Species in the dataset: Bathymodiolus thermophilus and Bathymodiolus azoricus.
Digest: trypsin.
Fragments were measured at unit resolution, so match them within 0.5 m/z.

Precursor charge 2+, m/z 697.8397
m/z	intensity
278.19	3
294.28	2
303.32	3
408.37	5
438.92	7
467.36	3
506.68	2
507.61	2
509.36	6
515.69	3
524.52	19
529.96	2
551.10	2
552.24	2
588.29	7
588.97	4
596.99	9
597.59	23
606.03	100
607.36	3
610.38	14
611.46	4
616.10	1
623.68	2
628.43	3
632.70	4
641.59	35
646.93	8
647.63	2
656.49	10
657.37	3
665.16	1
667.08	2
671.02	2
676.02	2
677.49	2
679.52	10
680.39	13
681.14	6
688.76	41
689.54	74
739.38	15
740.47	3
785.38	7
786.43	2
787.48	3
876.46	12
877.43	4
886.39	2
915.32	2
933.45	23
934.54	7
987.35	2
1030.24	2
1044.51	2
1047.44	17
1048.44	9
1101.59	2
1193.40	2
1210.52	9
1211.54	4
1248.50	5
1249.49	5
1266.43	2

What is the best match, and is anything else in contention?
IAYNGHETTGGFK
Confidence: 99%
Close rivals: none close

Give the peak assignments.
294.28 (y2); 408.37 (y4); 509.36 (y5); 610.38 (y6); 739.38 (y7); 876.46 (y8); 438.92 (y8^2); 933.45 (y9); 467.36 (y9^2); 1047.44 (y10); 524.52 (y10^2); 1210.52 (y11); 606.03 (y11^2); 641.59 (y12^2); 656.49 (b6); 785.38 (b7); 886.39 (b8); 987.35 (b9); 1044.51 (b10); 1101.59 (b11); 1248.50 (b12); 596.99 (y11-18^2); 628.43 (a6); 688.76 (precursor-18^2); 611.46 (y6 M+1); 657.37 (b6 M+1); 740.47 (y7 M+1); 786.43 (b7 M+1); 877.43 (y8 M+1); 934.54 (y9 M+1); 1048.44 (y10 M+1); 1211.54 (y11 M+1); 1249.49 (b12 M+1)